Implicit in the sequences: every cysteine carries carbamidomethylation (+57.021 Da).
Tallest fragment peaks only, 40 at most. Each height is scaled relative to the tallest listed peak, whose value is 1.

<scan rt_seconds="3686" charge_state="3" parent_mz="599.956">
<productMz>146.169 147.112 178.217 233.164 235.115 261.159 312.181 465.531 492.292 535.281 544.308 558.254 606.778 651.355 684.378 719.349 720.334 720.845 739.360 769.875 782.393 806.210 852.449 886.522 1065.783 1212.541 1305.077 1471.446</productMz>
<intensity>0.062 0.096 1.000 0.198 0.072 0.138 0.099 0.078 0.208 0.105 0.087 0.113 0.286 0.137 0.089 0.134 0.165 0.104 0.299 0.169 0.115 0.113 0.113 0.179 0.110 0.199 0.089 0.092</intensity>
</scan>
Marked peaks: 147.112 y1, 535.281 y5, 739.360 y7, 852.449 y8, 719.349 y12 2+
Proposed sequence: ICSPDK(+114.04)MIGFSETAK
Certainty: 0.90
Modified residues: a diglycine remnant of ubiquitin on K6
Chemical formula: C76H124N20O26S2
Calculated monoisotopic mass: 1796.8437 Da
Share of listed intensity explained: 16%
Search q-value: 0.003
Organism: Homo sapiens
Precursor neutral mass: 1796.846 Da

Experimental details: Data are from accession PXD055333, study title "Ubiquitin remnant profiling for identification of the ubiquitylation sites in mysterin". The material is from Homo sapiens. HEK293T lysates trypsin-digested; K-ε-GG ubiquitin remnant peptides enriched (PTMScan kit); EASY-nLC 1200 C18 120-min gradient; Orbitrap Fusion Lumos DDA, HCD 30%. Experimental condition: strain: HEK293T; material: cells; genotype: mysterin RZ finger mutant (H4509A) overexpression; extract: K-ε-GG ubiquitin remnant peptide enrichment. Proteolytic enzyme: trypsin. The spectra come from Orbitrap Fusion Lumos, and fragmentation was by HCD.